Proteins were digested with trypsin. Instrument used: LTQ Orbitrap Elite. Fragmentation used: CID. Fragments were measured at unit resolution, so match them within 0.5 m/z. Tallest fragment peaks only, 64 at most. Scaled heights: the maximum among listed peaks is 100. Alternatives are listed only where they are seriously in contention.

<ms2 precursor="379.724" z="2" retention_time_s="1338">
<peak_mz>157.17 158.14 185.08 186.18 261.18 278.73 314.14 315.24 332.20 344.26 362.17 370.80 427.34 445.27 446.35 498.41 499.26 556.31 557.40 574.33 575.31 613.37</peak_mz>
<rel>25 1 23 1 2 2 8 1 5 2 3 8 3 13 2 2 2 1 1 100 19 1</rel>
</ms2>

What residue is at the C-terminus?
Lysine, written K.

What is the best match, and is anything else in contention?
AIEIANK (confidence 0.99)

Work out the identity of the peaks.
157.17: a2+ | 185.08: b2+ | 261.18: y2+ | 314.14: b3+ | 332.20: y3+ | 370.80: parent-H2O++ | 427.34: b4+ | 445.27: y4+ | 446.35: y4+ M+1 | 574.33: y5+ | 575.31: y5+ M+1

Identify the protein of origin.
K/Mg/Cd/Cu/Zn/Na/Ca/Na/H-transporting P-type ATPase (cadA, A0AB74R2C8), residues 736 to 742; number of other genes with the same peptide: 1.

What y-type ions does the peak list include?
y2, y3, y4 and y5.